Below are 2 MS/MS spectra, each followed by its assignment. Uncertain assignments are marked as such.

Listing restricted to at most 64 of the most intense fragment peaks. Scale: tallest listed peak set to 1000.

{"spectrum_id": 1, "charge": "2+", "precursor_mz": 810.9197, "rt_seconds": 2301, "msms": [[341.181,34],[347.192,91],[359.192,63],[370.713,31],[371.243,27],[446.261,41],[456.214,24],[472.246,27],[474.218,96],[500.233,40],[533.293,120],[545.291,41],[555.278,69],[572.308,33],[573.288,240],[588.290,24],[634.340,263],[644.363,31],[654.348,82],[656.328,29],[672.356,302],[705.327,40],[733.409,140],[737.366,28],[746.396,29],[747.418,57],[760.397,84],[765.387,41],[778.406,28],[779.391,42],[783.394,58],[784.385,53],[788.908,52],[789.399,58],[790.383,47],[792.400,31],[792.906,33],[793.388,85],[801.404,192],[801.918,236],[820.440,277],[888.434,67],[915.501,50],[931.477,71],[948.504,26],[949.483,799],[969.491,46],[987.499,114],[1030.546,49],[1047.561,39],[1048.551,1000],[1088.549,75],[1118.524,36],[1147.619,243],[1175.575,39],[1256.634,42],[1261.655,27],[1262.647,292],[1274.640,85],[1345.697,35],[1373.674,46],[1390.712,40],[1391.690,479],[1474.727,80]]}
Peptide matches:
- TKEN(+0.98)VVQ(+0.98)SVTSVAEK [very high, 99%]
PTMs: deamidation on N4 and deamidation on Q7; Precursor mass error: -0.3 ppm; Intensity explained: 85%; Backbone bonds with an ion: 13 of 14; Species: Homo sapiens
Peak assignments: 341.181 -> b3-H2O+ | 347.192 -> y3+ | 359.192 -> b3+ | 446.261 -> y4+ | 456.214 -> b4-H2O+ | 474.218 -> b4+ | 533.293 -> y5+ | 545.291 -> a5+ | 555.278 -> b5-H2O+ | 573.288 -> b5+ | 588.290 -> b11++ | 634.340 -> y6+ | 644.363 -> a6+ | 654.348 -> b6-H2O+ | 672.356 -> b6+ | 733.409 -> y7+ | 760.397 -> y14++ | 783.394 -> b7-H2O+ | 801.404 -> b7+ | 801.918 -> prec-H2O++ | 820.440 -> y8+ | 888.434 -> b8+ | 931.477 -> y9-H2O+ | 949.483 -> y9+ | 969.491 -> b9-H2O+ | 987.499 -> b9+ | 1030.546 -> y10-H2O+ | 1048.551 -> y10+ | 1088.549 -> b10+ | 1147.619 -> y11+ | 1175.575 -> b11+ | 1256.634 -> b12-H2O+ | 1262.647 -> y12+ | 1274.640 -> b12+ | 1373.674 -> y13-H2O+ | 1391.690 -> y13+ | 1474.727 -> b14+

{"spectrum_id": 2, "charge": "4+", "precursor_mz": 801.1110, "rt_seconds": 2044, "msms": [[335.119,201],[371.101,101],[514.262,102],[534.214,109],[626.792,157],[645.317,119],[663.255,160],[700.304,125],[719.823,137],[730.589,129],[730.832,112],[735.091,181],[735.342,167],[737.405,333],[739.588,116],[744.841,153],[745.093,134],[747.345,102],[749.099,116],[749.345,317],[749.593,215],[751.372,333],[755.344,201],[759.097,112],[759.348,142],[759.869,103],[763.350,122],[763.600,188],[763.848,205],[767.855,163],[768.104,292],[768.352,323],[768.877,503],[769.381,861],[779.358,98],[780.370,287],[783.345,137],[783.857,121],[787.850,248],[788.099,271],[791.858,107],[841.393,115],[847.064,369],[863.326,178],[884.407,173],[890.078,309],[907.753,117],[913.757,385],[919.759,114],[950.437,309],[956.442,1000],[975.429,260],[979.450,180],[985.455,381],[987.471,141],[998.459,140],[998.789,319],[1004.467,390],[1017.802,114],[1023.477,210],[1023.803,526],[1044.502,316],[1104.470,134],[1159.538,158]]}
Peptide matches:
- EDLRPSAPQQ(+0.98)EGEASKEKEEVAEEAQSGGD [moderate, 80%]
- EDLRPSAPQ(+0.98)QEGEASKEKEEVAEEAQSGGD [very low, 15%]
The fragments leave the site open.
Species: Homo sapiens
Peak assignments for the first candidate: 335.119 -> y4+ | 514.262 -> b4+ | 534.214 -> y6+ | 626.792 -> b11++ | 663.255 -> y7+ | 719.823 -> b13++ | 747.345 -> b20+++ | 751.372 -> b7-H2O+ | 755.344 -> b14++ | 769.381 -> b7+ | 780.370 -> b21+++ | 847.064 -> b23+++ | 890.078 -> b24+++ | 913.757 -> b25+++ | 956.442 -> b26+++ | 975.429 -> y19++ | 985.455 -> b27+++ | 1004.467 -> b28+++ | 1023.477 -> b29+++ | 1023.803 -> b29+++ 13C | 1104.470 -> y21++

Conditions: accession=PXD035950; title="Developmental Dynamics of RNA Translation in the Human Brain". The sample was prepared from Homo sapiens. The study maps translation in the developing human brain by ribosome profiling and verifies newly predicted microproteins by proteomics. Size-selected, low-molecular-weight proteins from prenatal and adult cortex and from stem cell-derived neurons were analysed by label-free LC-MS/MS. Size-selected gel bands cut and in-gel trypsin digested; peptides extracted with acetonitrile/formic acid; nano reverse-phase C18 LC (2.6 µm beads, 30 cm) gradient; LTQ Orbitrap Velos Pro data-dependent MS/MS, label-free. Protein digestion was performed with trypsin. Mass spectrometer LTQ Orbitrap Velos, fragmentation CID.